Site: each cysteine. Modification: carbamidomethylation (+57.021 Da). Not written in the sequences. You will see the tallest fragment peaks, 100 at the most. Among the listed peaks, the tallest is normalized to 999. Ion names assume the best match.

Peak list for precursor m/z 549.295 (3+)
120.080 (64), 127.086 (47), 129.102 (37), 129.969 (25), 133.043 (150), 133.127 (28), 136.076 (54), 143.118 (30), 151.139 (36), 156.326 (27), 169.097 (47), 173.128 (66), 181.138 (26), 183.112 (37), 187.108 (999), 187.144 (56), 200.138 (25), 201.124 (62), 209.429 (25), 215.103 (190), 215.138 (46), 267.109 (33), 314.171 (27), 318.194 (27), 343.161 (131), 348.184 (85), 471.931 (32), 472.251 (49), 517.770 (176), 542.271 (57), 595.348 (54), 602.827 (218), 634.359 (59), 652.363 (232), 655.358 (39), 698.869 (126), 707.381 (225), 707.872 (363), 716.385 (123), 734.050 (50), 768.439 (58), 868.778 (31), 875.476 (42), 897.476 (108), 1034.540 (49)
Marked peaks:
y4 348.184
y6 +GH 542.271
y7 +L 655.358
y8 +L 768.439
y9 +E 897.476
y10 +H 1034.540
y10 2+ 517.770
y12 2+ +GL 602.827
y13 2+ +V 652.363
y14 2+ +Q 716.385
b2 +DV 215.103
b3 +Q 343.161
y1-H2O 129.102
y14-H2O 2+ 707.381
y14-NH3 2+ 707.872
a2 187.108
int HE 267.109
Candidate peptides:
1. DVQVGLHELLGHGSGK: 99%
Modified residues: none
Calculated mass: 1644.8584 Da
Bond coverage: 9 of 15
From protein: Dipeptidyl peptidase 3 (DPP3, Q9NY33)
Residues: 444-459
Species: Homo sapiens
Measured neutral mass: 1644.863 Da

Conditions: Species of origin: Homo sapiens. Conditions of this sample: strain: HCA2-hTert; material: primary fibroblasts; genotype: wild type; treatment: heavy SILAC labeling (13C6 Arg, 13C6 Lys); time: 4 days of labeling; medium: SILAC MEM with 15% dialyzed FBS; setting: confluent quiescent culture; fraction: 8. Fragmentation method: HCD.